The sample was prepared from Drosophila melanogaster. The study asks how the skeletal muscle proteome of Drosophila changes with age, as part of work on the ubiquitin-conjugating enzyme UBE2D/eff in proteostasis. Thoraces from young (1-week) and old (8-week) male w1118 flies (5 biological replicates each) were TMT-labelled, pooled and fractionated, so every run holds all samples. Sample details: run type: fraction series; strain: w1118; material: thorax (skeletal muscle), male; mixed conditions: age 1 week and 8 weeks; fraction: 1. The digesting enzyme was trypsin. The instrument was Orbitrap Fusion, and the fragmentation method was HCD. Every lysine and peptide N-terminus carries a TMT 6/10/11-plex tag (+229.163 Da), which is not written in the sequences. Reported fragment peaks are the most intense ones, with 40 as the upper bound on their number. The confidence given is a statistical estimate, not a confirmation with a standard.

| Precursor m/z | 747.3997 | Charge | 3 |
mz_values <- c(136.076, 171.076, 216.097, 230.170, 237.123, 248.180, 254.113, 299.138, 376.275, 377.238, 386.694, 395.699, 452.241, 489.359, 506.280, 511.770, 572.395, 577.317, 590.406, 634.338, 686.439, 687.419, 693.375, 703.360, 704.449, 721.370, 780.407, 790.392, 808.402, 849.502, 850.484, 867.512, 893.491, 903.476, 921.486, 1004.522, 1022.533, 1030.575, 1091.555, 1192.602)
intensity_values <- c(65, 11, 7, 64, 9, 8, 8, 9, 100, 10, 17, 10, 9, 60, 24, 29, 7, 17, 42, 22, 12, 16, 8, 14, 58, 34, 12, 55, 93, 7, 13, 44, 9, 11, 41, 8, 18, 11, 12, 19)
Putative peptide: FEAGSSLTSTYYNTLK
Probability: 0.99
Elemental formula: C96[13C]8H160N20[15N]2O32
Monoisotopic mass: 2239.1778 Da
Share of listed intensity explained: 89%
Cleavages seen: 14 of 15
Observed mass: 2239.177 Da
Order not shown by the fragments: S9-T10
Fragment assignments: 376.275 is y1, 808.402 is b6, 136.076 is imm(Y), 230.170 is intact tag, 489.359 is y2, 704.449 is y4, 790.392 is b6-18, 867.512 is y5, 590.406 is y3, 921.486 is b7, 721.370 is b5, 506.280 is b2, 634.338 is b4, 1192.602 is b10-18, 1022.533 is b8, 577.317 is b3, 687.419 is y4-17, 703.360 is b5-18, 850.484 is y5-17, 686.439 is y4-18, 780.407 is a6, 1091.555 is b9-18, 1030.575 is y6, 903.476 is b7-18, 377.238 is b1, 893.491 is a7, 1004.522 is b8-18, 693.375 is a5, 849.502 is y5-18, 572.395 is y3-18, 216.097 is int NT